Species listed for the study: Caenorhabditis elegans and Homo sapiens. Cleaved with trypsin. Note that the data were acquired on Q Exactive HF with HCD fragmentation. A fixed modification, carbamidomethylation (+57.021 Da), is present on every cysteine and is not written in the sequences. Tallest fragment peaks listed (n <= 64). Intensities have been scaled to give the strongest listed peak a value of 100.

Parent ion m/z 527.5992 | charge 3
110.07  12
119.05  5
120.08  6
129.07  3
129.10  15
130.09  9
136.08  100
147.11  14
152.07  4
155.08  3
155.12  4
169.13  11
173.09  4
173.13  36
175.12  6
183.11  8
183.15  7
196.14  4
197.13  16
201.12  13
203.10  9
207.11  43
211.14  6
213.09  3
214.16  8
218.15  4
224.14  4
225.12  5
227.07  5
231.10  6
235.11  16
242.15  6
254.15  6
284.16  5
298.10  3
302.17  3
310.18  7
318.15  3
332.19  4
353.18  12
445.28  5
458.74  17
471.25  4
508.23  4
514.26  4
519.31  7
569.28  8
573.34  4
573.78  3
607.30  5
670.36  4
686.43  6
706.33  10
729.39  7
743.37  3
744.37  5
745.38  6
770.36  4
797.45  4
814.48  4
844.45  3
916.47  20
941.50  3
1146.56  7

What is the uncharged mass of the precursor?
1579.776 Da, where the mass equals 3 times (m/z − 1.00728).

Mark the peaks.
110.07 (immonium H) | 129.10 (y1-H2O) | 130.09 (y1-NH3) | 136.08 (immonium Y) | 147.11 (y1) | 155.08 (internal AT-H2O) | 173.09 (internal AT) | 173.13 (internal TV-CO) | 183.11 (internal TV-H2O) | 183.15 (internal PL-CO) | 201.12 (internal TV) | 203.10 (internal TE-CO) | 207.11 (a2) | 211.14 (internal PL) | 213.09 (internal TE-H2O) | 231.10 (internal TE) | 235.11 (b2) | 284.16 (internal TVT-H2O) | 298.10 (internal HC) | 302.17 (internal TVT) | 310.18 (y2) | 318.15 (b3-H2O) | 458.74 (y7 2+) | 514.26 (y8-H2O 2+) | 569.28 (y4) | 573.78 (y9 2+) | 607.30 (internal PLHCV) | 706.33 (y5) | 770.36 (internal PLHCVY) | 916.47 (y7) | 1146.56 (y9)

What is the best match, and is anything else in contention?
YATVTEPLHCVYK, 99%

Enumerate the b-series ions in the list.
b2.